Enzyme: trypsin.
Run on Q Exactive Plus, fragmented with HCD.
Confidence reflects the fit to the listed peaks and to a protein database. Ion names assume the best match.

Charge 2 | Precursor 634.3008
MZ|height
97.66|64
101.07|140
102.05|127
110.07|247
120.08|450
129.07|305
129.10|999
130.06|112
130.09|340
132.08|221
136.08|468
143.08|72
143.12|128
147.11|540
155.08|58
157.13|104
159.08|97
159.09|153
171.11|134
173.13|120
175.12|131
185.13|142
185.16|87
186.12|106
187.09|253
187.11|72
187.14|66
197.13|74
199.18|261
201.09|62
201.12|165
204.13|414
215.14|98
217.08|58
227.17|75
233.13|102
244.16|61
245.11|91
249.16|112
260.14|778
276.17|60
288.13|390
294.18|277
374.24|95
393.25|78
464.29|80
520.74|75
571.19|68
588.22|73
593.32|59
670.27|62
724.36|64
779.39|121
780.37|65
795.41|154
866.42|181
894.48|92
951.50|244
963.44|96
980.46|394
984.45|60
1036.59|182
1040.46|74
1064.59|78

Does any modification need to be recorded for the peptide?
None.

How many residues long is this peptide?
11 amino acid residues.

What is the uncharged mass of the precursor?
A neutral mass of 1266.587 Da follows from (m/z − 1.00728) × 2.

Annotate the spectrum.
102.05: immonium E, 120.08: immonium F, 129.10: y(1)-H2O, 130.09: y(1)-NH3, 147.11: y(1), 159.09: immonium W, 260.14: a(2), 276.17: y(2)-H2O, 288.13: b(2), 294.18: y(2), 393.25: y(3), 464.29: y(4), 593.32: y(5), 779.39: y(7), 866.42: y(8), 963.44: y(9)-NH3, 980.46: y(9)

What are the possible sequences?
TWNSGEEAVFK (prob. 0.99)
Probable co-eluting peptide: RTFVYGAVGIGK, 2+, precursor 634.36. Ions: 204.13: y(2), 374.24: y(4), 795.41: b(7), 894.48: b(8), 951.50: b(9), 1064.59: b(10)